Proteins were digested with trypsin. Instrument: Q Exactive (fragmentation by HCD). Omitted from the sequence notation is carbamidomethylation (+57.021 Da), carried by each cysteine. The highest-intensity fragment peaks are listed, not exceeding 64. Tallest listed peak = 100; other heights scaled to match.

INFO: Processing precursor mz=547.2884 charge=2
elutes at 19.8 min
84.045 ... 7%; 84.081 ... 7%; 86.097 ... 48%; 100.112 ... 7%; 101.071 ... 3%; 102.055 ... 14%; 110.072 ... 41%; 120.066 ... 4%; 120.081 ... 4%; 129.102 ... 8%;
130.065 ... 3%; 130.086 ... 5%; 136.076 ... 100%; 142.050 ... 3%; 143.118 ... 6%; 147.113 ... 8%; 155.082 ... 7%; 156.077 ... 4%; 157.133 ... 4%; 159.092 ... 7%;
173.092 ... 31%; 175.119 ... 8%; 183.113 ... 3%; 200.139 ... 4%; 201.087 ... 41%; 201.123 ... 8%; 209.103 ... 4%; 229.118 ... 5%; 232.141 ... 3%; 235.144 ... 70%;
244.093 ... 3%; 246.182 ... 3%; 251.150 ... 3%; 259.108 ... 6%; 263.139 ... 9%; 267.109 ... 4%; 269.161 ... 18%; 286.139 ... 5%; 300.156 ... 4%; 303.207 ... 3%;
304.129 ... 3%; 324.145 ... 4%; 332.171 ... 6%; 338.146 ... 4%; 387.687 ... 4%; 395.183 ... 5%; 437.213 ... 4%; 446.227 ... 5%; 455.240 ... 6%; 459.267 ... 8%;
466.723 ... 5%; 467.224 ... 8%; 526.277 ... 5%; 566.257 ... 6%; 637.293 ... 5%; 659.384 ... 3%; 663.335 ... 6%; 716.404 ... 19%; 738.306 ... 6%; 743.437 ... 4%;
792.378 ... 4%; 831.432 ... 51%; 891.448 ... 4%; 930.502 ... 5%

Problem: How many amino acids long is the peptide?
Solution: 11 residues.

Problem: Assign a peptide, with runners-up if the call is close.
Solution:
1) YVDGLSGAVGR - 0.99

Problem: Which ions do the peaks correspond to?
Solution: {"86.097": "imm L/I", "136.076": "imm Y", "175.119": "y1", "183.113": "internal LS-H2O", "201.123": "internal LS", "232.141": "y2", "235.144": "a2", "263.139": "b2", "286.139": "internal DGL", "459.267": "y5", "659.384": "y7", "716.404": "y8", "831.432": "y9", "930.502": "y10"}